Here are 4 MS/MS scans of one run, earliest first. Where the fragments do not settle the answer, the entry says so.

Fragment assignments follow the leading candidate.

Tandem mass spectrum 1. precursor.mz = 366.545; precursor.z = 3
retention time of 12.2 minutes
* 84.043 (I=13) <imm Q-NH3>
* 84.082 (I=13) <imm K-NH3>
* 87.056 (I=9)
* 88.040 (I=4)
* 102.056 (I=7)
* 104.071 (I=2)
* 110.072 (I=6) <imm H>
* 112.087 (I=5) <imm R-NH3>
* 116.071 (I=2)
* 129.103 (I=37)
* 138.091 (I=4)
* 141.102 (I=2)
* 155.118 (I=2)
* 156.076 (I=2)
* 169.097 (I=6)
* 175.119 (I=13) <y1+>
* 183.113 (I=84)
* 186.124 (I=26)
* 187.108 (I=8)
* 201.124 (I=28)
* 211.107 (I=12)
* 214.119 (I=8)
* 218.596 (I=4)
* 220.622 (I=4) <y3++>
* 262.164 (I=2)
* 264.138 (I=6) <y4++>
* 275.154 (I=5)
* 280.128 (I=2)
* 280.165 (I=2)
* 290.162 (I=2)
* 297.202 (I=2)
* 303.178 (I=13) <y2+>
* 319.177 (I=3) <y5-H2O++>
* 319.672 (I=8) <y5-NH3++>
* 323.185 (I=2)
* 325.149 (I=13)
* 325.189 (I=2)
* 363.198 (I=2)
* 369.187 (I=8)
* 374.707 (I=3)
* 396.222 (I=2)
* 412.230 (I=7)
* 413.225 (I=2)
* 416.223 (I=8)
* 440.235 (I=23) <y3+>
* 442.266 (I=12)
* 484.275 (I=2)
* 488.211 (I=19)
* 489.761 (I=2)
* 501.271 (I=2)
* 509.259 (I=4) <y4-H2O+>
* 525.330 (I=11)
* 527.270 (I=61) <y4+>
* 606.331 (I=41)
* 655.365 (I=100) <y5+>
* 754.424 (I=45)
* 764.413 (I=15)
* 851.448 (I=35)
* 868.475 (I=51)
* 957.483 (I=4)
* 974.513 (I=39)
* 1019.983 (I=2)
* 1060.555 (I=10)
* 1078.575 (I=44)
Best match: KSQVKSHQR
Reliability: 0.30
Could also be: KSQVSKHQR, 0.20
The order of two neighbouring residues is in doubt.

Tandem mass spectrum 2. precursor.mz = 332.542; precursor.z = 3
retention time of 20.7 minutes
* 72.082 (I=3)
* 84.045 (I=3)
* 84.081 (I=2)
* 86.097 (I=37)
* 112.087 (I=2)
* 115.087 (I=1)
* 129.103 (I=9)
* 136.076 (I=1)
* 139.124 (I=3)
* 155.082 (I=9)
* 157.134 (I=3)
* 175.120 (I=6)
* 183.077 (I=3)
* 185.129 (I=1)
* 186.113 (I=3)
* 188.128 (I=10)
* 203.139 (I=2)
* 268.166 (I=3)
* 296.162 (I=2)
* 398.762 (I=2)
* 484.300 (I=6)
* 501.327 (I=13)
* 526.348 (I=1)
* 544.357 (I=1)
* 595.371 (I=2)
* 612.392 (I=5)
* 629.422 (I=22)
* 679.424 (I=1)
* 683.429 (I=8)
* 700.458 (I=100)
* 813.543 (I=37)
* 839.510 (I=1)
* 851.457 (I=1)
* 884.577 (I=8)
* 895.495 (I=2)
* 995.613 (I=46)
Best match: unidentified

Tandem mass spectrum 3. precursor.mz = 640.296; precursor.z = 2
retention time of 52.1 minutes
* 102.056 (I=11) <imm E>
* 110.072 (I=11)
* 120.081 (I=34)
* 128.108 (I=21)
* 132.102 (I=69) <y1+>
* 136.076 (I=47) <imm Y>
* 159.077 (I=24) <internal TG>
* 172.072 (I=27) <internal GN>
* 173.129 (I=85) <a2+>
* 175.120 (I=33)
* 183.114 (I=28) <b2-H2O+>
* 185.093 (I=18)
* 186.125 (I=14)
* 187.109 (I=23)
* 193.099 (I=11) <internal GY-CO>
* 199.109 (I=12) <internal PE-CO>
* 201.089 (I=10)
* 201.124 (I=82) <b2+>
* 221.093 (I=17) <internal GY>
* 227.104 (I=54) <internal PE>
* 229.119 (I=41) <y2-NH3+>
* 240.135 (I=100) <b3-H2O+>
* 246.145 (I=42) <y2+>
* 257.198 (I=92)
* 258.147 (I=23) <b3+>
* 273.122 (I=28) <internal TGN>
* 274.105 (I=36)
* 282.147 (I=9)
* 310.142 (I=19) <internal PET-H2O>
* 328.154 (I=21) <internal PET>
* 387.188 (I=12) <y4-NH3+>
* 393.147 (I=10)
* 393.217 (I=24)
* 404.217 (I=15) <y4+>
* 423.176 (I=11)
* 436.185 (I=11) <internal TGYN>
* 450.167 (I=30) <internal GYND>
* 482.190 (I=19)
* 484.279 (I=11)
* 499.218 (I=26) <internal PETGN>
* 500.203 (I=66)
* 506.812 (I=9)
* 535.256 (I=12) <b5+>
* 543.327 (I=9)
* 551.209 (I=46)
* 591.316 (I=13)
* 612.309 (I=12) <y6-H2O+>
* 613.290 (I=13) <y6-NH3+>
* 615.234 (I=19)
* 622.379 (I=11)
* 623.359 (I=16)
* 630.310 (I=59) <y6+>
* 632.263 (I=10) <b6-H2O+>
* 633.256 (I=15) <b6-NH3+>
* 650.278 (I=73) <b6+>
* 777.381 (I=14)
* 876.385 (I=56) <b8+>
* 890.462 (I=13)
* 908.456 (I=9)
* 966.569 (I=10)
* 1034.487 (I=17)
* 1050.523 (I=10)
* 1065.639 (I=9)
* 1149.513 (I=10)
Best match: VTGYNDPETGNI
Reliability: 0.90

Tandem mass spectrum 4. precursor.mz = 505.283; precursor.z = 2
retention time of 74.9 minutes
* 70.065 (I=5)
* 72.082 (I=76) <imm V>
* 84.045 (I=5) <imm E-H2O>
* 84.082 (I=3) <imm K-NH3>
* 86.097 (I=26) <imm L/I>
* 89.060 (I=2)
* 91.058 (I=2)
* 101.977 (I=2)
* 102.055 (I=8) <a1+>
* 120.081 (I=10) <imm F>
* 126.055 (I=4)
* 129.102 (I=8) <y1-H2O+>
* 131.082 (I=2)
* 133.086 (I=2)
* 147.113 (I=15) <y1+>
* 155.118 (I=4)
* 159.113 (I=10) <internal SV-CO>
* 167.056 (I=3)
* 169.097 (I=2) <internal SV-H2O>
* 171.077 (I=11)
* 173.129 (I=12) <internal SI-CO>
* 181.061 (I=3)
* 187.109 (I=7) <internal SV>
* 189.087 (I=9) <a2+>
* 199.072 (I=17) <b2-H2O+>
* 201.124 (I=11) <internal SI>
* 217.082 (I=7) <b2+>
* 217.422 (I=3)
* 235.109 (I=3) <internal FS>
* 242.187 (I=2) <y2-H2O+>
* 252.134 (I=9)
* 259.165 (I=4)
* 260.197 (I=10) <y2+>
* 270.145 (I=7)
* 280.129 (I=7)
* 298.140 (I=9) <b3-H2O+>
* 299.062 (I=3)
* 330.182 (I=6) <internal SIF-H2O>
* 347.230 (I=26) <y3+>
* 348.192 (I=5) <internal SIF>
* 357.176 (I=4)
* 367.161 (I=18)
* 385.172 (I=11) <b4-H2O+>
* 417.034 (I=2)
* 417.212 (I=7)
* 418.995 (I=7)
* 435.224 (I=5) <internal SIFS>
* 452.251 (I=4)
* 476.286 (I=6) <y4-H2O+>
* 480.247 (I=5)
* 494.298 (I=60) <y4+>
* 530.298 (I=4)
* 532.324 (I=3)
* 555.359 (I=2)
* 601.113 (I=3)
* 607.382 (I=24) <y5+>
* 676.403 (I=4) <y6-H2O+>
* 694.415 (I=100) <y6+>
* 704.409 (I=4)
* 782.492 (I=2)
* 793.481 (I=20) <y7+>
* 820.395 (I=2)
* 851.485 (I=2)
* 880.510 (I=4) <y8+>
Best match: ESVSIFSLK
Reliability: 0.99

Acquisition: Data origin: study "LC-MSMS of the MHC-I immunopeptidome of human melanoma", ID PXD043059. Organism of origin: Homo sapiens. Recorded for this sample: extract: MHC class I immunoprecipitated peptides. The workflow contained no protease digestion step. MS instrument: orbitrap.